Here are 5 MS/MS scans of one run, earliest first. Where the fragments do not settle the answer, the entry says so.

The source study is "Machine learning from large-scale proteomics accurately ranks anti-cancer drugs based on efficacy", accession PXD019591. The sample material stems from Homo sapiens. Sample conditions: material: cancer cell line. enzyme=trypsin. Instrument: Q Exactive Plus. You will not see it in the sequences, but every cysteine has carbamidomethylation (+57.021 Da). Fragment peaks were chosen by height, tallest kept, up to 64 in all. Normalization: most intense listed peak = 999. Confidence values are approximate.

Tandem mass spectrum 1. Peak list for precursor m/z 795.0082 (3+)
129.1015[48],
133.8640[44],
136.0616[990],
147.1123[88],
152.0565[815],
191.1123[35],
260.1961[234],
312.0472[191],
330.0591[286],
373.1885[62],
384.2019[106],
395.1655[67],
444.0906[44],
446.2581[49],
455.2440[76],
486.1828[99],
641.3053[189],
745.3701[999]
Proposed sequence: FVHAADSSQSES[Phospho]PSQPSDADIK
Assignment confidence: low, 55%
Not ruled out: FVHAADSSQSESPS[Phospho]QPSDADIK (very low, 10%); FVHAADSSQS[Phospho]ESPSQPSDADIK (very low, 10%); FVHAADSS[Phospho]QSESPSQPSDADIK (very low, 5%); anything else (very low, 20%)
Fragment assignments for the first candidate: 129.1015 is y1-H2O | 147.1123 is y1 | 260.1961 is y2 | 373.1885 is y7^2 | 384.2019 is b3 | 395.1655 is int. HAAD | 446.2581 is y4 | 486.1828 is int. PSDAD | 641.3053 is b6 | 745.3701 is y7

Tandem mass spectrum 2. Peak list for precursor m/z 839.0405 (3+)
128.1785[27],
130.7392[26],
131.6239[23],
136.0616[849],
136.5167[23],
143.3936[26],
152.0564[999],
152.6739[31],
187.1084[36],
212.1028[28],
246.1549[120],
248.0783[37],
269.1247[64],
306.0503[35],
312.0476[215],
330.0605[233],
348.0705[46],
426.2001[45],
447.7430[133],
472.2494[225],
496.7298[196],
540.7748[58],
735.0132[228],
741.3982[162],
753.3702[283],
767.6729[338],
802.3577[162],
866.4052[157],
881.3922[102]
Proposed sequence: DVPGGGPSSSAPAGAEADGPKAS[Phospho]PEAR
Assignment confidence: fairly high, 90%
Not ruled out: n/a
Fragment assignments: 187.1084 is a2 | 212.1028 is int. PGG | 246.1549 is y2 | 269.1247 is int. PGGG | 426.2001 is b5 | 447.7430 is y9-H3PO4^2 | 472.2494 is y4 | 496.7298 is y9^2 | 540.7748 is y11-H3PO4^2 | 753.3702 is y16-H3PO4^2 | 767.6729 is y25^3 | 802.3577 is y16^2 | 881.3922 is y18^2

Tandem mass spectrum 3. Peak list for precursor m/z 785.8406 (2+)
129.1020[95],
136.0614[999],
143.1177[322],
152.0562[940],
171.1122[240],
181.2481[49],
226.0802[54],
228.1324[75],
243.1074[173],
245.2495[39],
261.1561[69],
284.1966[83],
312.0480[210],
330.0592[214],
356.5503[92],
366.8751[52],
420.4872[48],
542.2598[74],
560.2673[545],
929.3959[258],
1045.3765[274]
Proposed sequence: GILNQSSGSS[Phospho]PDSNK
Assignment confidence: low, 50%
Not ruled out: GILNQS[Phospho]SGSSPDSNK (very low, 15%); GILNQSS[Phospho]GSSPDSNK (very low, 15%); GILNQSSGS[Phospho]SPDSNK (very low, 10%)
Fragment assignments for the first candidate: 129.1020 is y1-H2O | 143.1177 is a2 | 171.1122 is b2 | 261.1561 is y2 | 284.1966 is b3 | 542.2598 is y5-H2O | 560.2673 is y5 | 1045.3765 is y10

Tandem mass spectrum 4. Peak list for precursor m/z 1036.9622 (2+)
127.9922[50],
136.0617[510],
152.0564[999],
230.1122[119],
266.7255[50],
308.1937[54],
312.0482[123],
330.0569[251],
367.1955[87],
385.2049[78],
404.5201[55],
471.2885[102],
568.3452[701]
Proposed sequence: QTS[Phospho]IQSPSSYGN[Deamidated]SSPPLNK
Assignment confidence: very low, 15%
Not ruled out: QTS[Phospho]IQ[Deamidated]SPSSYGNSSPPLNK (very low, 10%); anything else (medium, 75%)
Fragment assignments for the first candidate: 230.1122 is b2 | 471.2885 is y4 | 568.3452 is y5

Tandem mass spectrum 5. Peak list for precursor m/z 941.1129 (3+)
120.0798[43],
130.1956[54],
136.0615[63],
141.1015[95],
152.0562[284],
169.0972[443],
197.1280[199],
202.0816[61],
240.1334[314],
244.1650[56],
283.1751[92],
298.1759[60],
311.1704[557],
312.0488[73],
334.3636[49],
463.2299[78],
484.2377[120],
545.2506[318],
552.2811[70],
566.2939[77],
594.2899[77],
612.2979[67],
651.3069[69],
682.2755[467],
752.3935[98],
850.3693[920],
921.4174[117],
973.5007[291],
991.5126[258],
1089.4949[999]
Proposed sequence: PISADQM[Oxidation]FVSAPVNSTAPAAPAPSSS[Phospho]PK
Assignment confidence: medium, 65%
Not ruled out: PISADQM[Oxidation]FVSAPVNSTAPAAPAPSS[Phospho]SPK (very low, 20%); PISADQM[Oxidation]FVSAPVNSTAPAAPAPS[Phospho]SSPK (very low, 5%)
Fragment assignments for the first candidate: 120.0798 is immonium F | 141.1015 is int. AP-CO | 169.0972 is int. AP | 197.1280 is int. PV | 202.0816 is int. NS | 240.1334 is int. APA | 244.1650 is y2 | 298.1759 is b3 | 311.1704 is int. PVN | 484.2377 is b5 | 545.2506 is y11^2 | 594.2899 is b6-H2O | 612.2979 is b6 | 682.2755 is y6 | 752.3935 is y8-H3PO4 | 850.3693 is y8 | 991.5126 is y11-H3PO4 | 1089.4949 is y11